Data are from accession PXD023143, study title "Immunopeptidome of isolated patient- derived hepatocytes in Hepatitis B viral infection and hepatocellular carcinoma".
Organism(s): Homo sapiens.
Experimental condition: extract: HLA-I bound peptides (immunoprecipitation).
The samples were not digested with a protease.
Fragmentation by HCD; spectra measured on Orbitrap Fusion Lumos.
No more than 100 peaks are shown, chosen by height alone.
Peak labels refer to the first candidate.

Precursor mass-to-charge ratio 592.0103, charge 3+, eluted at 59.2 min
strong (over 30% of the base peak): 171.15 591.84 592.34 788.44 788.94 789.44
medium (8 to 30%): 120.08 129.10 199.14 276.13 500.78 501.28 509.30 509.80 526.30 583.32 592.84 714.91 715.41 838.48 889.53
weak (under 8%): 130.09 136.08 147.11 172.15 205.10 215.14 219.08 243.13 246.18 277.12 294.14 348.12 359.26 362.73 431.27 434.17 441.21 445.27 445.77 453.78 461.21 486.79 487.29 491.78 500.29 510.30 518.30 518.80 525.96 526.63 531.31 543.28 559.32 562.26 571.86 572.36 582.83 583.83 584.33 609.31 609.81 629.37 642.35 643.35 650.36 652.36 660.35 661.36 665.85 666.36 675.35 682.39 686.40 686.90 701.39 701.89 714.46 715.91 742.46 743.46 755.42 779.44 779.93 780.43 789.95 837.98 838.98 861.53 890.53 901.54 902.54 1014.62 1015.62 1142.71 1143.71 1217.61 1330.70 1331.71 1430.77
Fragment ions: 147.11 is y1, 246.18 is y2, 359.26 is y3, 531.31 is y5, 660.35 is y6, 901.54 is y8, 1014.62 is y9, 1142.71 is y10, 571.86 is y10(2+), 629.37 is y11(2+), 686.40 is y12(2+), 714.91 is y13(2+), 525.96 is y14(3+), 837.98 is y15(2+), 199.14 is b2, 129.10 is y1-H2O, 130.09 is y1-NH3, 642.35 is y6-H2O, 779.44 is y14-H2O(2+), 779.93 is y14-NH3(2+), 171.15 is a2, 205.10 is int. FG, 434.17 is int. FGND, 120.08 is immonium F, 172.15 is a2 M+1, 526.30 is y14(3+) M+1, 526.63 is y14(3+) M+2, 572.36 is y10(2+) M+1, 643.35 is y6-H2O M+1, 661.36 is y6 M+1, 686.90 is y12(2+) M+1, 715.41 is y13(2+) M+1, 715.91 is y13(2+) M+2, 780.43 is y14-NH3(2+) M+1, 838.48 is y15(2+) M+1, 838.98 is y15(2+) M+2, 902.54 is y8 M+1, 1015.62 is y9 M+1, 1143.71 is y10 M+1
Best hit: VVFGNDKLIKEGDIVK (prob. 99%)
PTMs: none
Elemental formula: C81H136N20O24
Theoretical neutral mass: 1773.0036 Da
Mass error: +3.1 ppm
Cleavages seen: 13 of 15
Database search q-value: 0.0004
Protein: ATP synthase F(1) complex subunit alpha, mitochondrial (ATP5F1A, P25705)
Protein positions: 117-132
Organism: Homo sapiens
Residues the ladder does not order: I9-K10, G12-D13